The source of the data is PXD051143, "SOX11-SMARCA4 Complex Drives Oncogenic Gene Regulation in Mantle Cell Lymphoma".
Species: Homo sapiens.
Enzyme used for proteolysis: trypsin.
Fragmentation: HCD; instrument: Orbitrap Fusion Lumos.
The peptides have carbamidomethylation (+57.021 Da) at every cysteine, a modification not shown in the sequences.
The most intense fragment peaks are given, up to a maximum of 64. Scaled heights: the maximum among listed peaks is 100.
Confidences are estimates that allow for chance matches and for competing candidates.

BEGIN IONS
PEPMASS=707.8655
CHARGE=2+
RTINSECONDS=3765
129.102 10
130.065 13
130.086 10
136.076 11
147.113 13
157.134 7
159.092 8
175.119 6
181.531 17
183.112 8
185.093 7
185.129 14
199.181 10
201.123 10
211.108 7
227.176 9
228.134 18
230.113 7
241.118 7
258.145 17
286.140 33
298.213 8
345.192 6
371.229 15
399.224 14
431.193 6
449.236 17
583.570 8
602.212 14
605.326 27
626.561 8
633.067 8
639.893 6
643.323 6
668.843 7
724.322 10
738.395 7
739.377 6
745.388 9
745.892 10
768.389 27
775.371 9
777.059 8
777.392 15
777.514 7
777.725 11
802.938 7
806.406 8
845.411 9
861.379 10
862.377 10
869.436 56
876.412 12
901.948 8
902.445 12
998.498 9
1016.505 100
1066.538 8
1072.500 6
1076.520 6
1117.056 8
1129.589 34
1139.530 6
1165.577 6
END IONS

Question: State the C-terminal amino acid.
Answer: Lysine, written K.

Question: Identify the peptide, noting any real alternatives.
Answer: N[Deamidated]GLLFTYGVTGSGK
Confidence: 95%
Close rivals: nothing close

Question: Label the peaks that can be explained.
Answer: y1-H2O 129.102; y1-NH3 130.086; imm(Y) 136.076; y1 147.113; int VT-H2O 183.112; int LL-CO 199.181; int VT 201.123; int LL 227.176; a3 258.145; b3 286.140; a4 371.229; b4 399.224; y5 449.236; y7 605.326; y8 768.389; y9 869.436; y10-H2O 998.498; y10 1016.505; y11 1129.589